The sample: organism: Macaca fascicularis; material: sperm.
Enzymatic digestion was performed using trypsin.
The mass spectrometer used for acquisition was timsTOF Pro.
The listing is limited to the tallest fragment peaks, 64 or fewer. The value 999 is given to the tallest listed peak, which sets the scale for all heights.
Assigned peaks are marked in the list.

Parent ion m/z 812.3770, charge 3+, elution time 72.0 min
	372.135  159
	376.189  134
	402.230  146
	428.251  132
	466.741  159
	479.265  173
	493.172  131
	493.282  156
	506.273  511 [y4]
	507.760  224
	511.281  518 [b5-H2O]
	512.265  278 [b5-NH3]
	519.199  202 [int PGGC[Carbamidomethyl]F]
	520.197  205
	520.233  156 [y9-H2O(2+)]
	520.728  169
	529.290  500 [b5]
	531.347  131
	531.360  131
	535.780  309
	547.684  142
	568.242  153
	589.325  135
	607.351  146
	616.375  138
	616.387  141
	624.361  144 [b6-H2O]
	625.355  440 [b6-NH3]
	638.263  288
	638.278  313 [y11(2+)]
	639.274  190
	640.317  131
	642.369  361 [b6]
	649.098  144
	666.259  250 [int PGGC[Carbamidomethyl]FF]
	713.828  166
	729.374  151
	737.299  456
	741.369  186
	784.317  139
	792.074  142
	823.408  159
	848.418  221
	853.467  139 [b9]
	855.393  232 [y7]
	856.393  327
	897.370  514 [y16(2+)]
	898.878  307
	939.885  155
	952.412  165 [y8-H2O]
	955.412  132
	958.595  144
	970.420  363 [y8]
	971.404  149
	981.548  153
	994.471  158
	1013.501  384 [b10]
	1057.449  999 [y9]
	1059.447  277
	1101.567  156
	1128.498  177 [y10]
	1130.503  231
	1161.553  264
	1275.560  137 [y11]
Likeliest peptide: QTVTVLPGGC[Carbamidomethyl]FFASDDSFAM[Oxidation]IR
Conf.: 0.90
Modified residues: carbamidomethylation on C10 and oxidation on M20; Elemental formula: C107H163N27O34S2; Monoisotopic mass: 2434.1297 Da; Share of listed intensity explained: 46%; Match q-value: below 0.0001; Observed mass: 2434.109 Da